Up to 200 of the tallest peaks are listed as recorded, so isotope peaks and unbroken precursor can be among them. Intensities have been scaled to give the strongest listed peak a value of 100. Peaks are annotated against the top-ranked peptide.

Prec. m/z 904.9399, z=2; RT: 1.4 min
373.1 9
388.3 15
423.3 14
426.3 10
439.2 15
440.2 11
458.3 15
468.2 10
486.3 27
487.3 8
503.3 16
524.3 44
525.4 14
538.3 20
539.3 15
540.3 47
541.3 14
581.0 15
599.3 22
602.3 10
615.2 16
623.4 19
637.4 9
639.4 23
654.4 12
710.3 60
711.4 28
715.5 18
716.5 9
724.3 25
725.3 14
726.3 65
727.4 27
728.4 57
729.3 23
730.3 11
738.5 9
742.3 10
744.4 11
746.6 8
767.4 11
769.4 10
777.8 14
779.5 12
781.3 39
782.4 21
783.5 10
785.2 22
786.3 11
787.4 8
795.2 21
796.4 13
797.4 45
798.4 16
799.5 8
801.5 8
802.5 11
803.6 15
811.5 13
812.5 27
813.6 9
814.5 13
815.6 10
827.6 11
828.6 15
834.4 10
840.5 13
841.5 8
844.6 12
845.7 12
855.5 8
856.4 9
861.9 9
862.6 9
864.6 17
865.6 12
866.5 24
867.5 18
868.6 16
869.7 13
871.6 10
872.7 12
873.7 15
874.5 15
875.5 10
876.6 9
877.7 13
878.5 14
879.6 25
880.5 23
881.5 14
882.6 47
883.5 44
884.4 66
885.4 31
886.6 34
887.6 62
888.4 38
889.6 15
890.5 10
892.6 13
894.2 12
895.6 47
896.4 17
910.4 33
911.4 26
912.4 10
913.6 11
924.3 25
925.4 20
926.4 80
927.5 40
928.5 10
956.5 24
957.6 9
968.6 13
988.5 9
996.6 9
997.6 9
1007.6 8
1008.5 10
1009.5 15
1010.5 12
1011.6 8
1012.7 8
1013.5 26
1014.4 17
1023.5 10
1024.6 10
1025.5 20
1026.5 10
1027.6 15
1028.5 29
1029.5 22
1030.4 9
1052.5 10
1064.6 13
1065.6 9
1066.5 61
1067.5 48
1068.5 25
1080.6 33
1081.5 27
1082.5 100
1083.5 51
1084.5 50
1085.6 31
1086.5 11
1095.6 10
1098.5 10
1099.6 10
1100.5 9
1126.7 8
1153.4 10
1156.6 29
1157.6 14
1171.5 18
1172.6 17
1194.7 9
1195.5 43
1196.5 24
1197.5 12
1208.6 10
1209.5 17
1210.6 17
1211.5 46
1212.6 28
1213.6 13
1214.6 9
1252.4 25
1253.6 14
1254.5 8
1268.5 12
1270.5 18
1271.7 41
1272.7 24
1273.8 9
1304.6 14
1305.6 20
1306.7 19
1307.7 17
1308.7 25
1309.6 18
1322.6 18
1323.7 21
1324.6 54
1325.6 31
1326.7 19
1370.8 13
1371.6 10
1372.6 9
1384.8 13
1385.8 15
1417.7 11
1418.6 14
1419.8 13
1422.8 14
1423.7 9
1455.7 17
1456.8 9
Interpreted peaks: [(423.3, "y3 +TFR"), (524.3, "y4 +T"), (637.4, "y5 +I"), (724.3, "y6 +S"), (1023.5, "y9 +VEA"), (1080.6, "y10 +G"), (1209.5, "y11 +E"), (1322.6, "y12 +L"), (373.1, "b4"), (486.3, "b5 +I"), (599.3, "b6 +L"), (728.4, "b7 +E"), (884.4, "b9 +GV"), (1013.5, "b10 +E"), (1171.5, "b12 +AS"), (1385.8, "b14 +IT"), (468.2, "b5-H2O"), (710.3, "b7-H2O"), (1066.5, "b11-H2O"), (458.3, "a5"), (895.6, "precursor-H2O++"), (487.3, "b5 M+1"), (525.4, "y4 M+1"), (711.4, "b7-H2O M+1"), (725.3, "y6 M+1"), (729.3, "b7 M+1"), (885.4, "b9 M+1"), (1014.4, "b10 M+1"), (1067.5, "b11-H2O M+1"), (1081.5, "y10 M+1")]
Interpretation: GEEGILEGVEASITTFR at M+1, 80%
Precursor neutral mass: 1807.865 Da (M+1 peak)

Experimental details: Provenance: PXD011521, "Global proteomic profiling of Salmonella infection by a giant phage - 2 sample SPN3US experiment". Protein cleavage by trypsin. The instrument was LTQ Orbitrap Velos. Fragments were measured at unit resolution, so match them within 0.5 m/z.